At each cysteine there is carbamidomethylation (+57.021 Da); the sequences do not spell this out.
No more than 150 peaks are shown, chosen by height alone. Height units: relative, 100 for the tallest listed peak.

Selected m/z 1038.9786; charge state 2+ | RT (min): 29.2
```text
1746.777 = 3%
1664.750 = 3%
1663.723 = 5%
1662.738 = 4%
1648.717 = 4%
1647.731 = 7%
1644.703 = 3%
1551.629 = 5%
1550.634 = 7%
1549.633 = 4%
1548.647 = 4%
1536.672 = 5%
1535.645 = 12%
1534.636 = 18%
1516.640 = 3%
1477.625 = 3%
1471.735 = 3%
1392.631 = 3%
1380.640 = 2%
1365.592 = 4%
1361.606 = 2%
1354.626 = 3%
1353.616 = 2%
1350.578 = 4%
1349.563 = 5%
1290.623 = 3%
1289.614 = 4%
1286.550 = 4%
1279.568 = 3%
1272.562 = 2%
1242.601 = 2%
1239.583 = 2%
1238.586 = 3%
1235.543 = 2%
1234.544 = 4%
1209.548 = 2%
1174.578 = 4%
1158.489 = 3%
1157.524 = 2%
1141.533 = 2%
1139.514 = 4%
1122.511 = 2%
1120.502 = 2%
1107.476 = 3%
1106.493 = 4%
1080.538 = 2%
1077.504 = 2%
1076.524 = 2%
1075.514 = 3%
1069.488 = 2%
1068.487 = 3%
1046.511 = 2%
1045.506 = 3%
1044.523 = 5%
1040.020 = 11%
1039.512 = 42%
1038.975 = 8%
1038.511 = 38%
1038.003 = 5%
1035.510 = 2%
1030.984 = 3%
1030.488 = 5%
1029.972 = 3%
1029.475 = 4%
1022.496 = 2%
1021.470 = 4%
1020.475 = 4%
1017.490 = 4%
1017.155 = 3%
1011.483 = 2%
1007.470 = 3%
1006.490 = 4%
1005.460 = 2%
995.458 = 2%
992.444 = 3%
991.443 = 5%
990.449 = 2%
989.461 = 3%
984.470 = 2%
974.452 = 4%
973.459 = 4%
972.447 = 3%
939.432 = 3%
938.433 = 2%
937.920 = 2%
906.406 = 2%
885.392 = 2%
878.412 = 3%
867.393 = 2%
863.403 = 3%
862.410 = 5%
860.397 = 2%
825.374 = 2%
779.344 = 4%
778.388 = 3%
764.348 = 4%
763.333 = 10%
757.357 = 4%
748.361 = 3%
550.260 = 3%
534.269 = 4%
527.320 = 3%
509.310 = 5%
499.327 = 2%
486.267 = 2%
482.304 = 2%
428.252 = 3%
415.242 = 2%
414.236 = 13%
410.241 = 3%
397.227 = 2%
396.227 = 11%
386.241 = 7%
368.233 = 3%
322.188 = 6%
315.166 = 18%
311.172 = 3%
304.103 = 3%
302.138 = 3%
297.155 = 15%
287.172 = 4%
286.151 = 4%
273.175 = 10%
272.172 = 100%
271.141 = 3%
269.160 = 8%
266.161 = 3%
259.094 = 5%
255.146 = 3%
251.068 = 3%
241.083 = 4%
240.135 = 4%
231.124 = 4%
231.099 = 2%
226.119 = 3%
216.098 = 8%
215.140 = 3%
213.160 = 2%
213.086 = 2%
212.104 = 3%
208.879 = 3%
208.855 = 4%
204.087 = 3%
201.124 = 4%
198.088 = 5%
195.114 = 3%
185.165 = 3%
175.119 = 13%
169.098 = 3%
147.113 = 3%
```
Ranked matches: not identified
Neutral mass: 2075.943 Da

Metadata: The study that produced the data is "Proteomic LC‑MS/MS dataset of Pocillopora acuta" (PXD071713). Source organism: Pocillopora acuta. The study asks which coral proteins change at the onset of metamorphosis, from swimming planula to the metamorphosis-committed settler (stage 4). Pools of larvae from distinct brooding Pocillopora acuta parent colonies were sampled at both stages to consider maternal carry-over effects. Sample details: material: whole larvae (pool of 10); time: planula larva. The proteins underwent trypsin digestion. Mass spectrometer: Q Exactive HF. Fragmentation method: HCD.